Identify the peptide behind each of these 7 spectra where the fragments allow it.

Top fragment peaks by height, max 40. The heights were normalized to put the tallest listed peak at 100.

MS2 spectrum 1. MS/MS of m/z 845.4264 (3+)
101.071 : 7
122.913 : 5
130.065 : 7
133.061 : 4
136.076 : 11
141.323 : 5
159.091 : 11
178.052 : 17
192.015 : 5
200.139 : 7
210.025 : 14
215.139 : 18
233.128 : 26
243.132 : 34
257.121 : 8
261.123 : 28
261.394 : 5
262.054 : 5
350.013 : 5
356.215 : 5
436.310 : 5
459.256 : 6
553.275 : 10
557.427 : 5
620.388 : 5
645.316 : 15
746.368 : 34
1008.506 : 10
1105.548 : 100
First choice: IELSSTQQTDVNLPYVTADASGPK (0.90)
Explained peaks:
- y5, 459.256
- y7 +AD, 645.316
- y8 +T, 746.368
- y10 +YV, 1008.506
- y11 +P, 1105.548
- y11 2+, 553.275
- b2 +IE, 243.132
- b3 +L, 356.215
- a2, 215.139
- internal PY-CO, 233.128
- internal QQ, 257.121
- internal PY, 261.123
- immonium Q, 101.071
- immonium Y, 136.076

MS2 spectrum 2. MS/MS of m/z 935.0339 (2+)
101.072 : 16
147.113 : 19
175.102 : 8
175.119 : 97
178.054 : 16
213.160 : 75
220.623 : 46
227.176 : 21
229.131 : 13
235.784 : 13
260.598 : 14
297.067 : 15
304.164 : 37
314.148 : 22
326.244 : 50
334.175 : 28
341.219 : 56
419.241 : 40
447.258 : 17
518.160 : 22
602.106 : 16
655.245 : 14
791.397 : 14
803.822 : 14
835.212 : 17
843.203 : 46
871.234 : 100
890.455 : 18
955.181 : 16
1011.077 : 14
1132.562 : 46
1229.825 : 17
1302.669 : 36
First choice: LVLLQGLGNAVVTGDFPR (0.90)
Explained peaks:
- y1 +R, 175.119
- y3 +FP, 419.241
- y7, 791.397
- y11, 1132.562
- y13 +GL, 1302.669
- b2 +LV, 213.160
- b3 +L, 326.244
- immonium Q, 101.072

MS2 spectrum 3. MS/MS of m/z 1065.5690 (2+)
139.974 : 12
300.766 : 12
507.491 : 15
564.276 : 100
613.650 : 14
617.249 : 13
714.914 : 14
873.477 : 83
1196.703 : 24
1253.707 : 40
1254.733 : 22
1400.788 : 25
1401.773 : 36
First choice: VMQEEIFGPLLPVIPYER (0.90)
Explained peaks:
- y4, 564.276
- y7 +PVI, 873.477
- y10 +PLL, 1196.703
- y11 +G, 1253.707
- y12 +F, 1400.788
- b5, 617.249

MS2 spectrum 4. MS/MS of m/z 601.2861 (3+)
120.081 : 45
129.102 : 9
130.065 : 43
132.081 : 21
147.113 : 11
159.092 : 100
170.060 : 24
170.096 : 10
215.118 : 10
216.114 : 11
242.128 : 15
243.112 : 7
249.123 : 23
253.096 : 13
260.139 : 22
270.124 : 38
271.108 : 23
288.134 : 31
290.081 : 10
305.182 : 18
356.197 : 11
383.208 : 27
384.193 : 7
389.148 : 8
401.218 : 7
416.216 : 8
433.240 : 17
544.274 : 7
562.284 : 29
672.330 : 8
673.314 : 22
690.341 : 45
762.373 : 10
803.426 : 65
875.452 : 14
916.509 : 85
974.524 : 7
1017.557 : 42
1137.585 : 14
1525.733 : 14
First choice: FEC[+57.0215]EVYVLSKEEGGR (0.90)
Explained peaks:
- y7, 762.373
- y8 +L, 875.452
- y9 +V, 974.524
- y10 +Y, 1137.585
- y13 +C[+57.0215]EV, 1525.733
- a2, 249.123
- immonium F, 120.081

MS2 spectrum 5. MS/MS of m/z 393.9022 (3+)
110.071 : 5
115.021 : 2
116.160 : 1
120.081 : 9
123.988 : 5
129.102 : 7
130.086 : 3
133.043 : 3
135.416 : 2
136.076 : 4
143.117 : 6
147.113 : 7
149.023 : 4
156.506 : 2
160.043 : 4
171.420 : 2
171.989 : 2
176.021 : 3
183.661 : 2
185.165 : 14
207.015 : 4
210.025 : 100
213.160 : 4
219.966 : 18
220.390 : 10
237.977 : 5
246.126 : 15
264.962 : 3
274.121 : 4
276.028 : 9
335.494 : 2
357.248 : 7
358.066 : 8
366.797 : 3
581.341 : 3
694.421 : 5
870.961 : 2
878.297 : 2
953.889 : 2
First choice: VIC[+57.0215]ILSHPIK (0.85)
Explained peaks:
- y1 +K, 147.113
- y3 +PI, 357.248
- y5 +SH, 581.341
- y6 +L, 694.421
- b2 +VI, 213.160
- y1-H2O, 129.102
- y1-NH3, 130.086
- a2, 185.165
- immonium H, 110.071
- immonium C(cam), 133.043

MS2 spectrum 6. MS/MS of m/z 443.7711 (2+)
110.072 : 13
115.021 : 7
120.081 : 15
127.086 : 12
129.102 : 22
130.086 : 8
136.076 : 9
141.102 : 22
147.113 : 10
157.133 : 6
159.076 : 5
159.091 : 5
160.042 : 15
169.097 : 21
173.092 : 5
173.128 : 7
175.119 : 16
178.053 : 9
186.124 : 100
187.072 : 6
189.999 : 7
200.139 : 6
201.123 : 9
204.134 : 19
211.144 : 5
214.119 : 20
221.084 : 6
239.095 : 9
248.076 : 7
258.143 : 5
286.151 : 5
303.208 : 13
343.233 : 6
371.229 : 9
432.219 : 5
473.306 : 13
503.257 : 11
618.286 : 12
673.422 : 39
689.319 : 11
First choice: NVSIGIVGK (0.90)
Explained peaks:
- y1 +K, 147.113
- y2 +G, 204.134
- y5 +GIV, 473.306
- y7 +SI, 673.422
- b2 +NV, 214.119
- y1-H2O, 129.102
- y1-NH3, 130.086
- a2, 186.124
- internal SI-CO, 173.128
- internal SI, 201.123
- internal SIG, 258.143
- internal SIGI, 371.229

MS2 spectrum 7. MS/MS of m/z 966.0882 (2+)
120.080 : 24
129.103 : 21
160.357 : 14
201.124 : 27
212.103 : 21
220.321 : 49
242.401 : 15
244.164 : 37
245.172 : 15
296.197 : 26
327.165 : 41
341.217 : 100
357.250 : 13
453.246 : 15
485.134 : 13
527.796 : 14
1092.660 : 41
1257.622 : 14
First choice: VTIAQGGVLPNIQAVLLPK (0.60)
Explained peaks:
- y2 +PK, 244.164
- y3 +L, 357.250
- y10, 1092.660
- b2 +VT, 201.124
- y1-H2O, 129.103
- b3-H2O, 296.197
- internal PNIQ, 453.246

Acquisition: Protein cleavage by trypsin. Data acquired on Orbitrap Fusion. Multiply charged fragments may be listed at their singly charged m/z, since the data were charge-deconvoluted.